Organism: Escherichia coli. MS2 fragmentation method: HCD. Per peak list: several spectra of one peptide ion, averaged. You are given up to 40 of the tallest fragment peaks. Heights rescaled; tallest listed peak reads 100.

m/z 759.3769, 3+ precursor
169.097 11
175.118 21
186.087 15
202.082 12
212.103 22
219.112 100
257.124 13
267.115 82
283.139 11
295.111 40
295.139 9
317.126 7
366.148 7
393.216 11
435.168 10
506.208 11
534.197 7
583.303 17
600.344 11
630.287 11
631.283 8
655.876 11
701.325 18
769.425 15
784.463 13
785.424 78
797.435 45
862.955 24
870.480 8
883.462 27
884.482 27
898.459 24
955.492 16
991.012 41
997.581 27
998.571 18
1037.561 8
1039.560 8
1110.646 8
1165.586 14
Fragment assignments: 175.118 = y1 +R | 600.344 = y6 | 784.463 = y8 +AI | 998.571 = y10 +VN[Deamidated] | 655.876 = y13^2 +GVR | 797.435 = y16^2 +GPE | 862.955 = y17^2 +M | 295.111 = b2 +YM | 366.148 = b3 +A | 534.197 = b5-H2O | 267.115 = a2
Best match: YMAN[Deamidated]AMGPEGVRVN[Deamidated]AISAGPIR
Estimated probability: 0.90
Mods: deamidation on N4 and deamidation on N14
Theoretical neutral mass: 2275.1089 Da
Intensity explained: 32%
Cleavages seen: 9 of 21
From protein: Enoyl-[acyl-carrier-protein] reductase [NADH] FabI (fabI, P0AEK4)
Location: 172-193
Taxon: Escherichia coli
Residues whose order the peaks leave open: Y1-M2, N4-A5, G7-E9, G10-R12, V13-N14, A15-I16, S17-I21